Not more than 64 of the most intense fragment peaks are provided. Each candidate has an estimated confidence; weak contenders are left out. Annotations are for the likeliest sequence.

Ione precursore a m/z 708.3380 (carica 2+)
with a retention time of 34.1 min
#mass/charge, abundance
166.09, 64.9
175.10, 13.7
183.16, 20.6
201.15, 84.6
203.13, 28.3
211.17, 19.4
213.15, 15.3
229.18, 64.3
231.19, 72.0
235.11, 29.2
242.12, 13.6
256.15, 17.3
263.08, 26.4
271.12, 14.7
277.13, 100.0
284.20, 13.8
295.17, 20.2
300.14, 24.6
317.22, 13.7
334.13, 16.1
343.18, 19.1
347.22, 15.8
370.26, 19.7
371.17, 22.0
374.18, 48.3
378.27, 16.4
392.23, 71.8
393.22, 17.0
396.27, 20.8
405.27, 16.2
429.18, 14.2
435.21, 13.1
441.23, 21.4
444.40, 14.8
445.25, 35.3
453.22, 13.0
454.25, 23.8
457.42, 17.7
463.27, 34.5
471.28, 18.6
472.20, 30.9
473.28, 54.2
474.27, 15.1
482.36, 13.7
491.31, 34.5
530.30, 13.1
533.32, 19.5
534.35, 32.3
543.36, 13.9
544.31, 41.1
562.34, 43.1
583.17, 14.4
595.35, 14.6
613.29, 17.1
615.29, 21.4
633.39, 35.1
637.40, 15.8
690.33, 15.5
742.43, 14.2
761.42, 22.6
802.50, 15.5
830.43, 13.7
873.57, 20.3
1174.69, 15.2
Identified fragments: y1 at 166.09 | a2 at 201.15 | b2-H2O at 211.17 | b2 at 229.18 | y2-H2O at 277.13 | y2 at 295.17 | b3-H2O at 374.18 | b3 at 392.23 | b3 isotope at 393.22 | y3 at 396.27 | a4 at 463.27 | b4-H2O at 473.28 | b4-H2O isotope at 474.27 | b4 at 491.31 | a5 at 534.35 | b5-H2O at 544.31 | b5 at 562.34 | b6-H2O at 615.29 | b6 at 633.39 | b7 at 761.42 | b8-H2O at 830.43
Assignment: EVYVAAQSTATEF, 99%
Calculated mass: 1414.6616 Da; Explained intensity: 51%; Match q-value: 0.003; Cleavage: one end was not made by the enzyme; Stretches of unproven order: E1-V2, S8-A10

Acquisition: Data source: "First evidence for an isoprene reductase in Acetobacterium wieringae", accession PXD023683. Recorded for this sample: organism: enrichment culture (Acetobacterium wieringae and Comamonas sp.); material: cells; medium: H2/bicarbonate minimal medium; treatment: no isoprene; time: 10 days. Digestion was done with trypsin. Recorded with HCD fragmentation (instrument: Orbitrap Fusion Lumos). Fragment masses are of low resolution, good to about 0.5 m/z.